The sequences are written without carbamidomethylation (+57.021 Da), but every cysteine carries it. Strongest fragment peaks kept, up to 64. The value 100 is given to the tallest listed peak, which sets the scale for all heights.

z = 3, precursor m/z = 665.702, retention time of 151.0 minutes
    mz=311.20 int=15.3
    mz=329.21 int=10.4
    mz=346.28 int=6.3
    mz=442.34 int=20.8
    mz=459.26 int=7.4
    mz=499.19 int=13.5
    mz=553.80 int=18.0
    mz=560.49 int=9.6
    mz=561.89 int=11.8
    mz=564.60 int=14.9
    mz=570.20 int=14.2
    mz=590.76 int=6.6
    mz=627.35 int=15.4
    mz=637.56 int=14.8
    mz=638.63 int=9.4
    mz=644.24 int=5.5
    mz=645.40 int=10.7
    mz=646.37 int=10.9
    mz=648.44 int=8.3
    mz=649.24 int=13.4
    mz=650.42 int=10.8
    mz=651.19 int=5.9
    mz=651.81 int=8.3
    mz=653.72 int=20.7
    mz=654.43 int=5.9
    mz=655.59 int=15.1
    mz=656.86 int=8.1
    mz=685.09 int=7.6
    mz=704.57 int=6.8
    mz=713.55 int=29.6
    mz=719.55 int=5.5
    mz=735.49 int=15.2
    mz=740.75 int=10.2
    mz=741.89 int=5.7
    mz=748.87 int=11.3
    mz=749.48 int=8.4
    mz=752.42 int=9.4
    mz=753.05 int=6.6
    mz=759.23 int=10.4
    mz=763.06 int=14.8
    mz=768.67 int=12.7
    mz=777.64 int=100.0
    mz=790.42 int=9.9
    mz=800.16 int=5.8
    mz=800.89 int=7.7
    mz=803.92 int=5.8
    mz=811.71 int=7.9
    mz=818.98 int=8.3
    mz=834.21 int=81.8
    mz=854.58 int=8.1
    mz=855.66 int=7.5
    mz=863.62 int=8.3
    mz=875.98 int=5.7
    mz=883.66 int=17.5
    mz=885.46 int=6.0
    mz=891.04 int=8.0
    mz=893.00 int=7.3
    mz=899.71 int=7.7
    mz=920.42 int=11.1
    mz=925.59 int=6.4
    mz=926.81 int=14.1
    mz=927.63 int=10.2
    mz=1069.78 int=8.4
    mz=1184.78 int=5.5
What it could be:
* [Carbamyl]-VSVIGAGFTGATTAFLIAQK (90%)
Backbone bonds with an ion: 10 of 19 | Measured neutral mass: 1994.084 Da
Peaks accounted for: y3 346.28, y4 459.26, y6 719.55, y7 790.42, y13++ 685.09, y14++ 713.55, y15++ 748.87, y16++ 777.64, y17++ 834.21, y18++ 883.66, b3 329.21, b5 499.19, b6 570.20, b7 627.35, b3-H2O 311.20

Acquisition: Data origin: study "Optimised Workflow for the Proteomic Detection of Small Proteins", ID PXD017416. The sample material stems from Bacillus subtilis subsp. subtilis str. 168. It compares small protein enrichment on small-pore solid phase material, alternative proteases to trypsin (Lys-C, Arg-C, chymotrypsin) and a proteogenomic search database, and applies the protocol to cells grown under 14 conditions. Sample conditions: strain: 168 trp+; material: cells; extract: Lys-C digest; method: LTQ Orbitrap Elite, CID. Peptides were produced with trypsin as the protease. Fragmentation method: CID. Fragment m/z values are accurate only to about 0.5.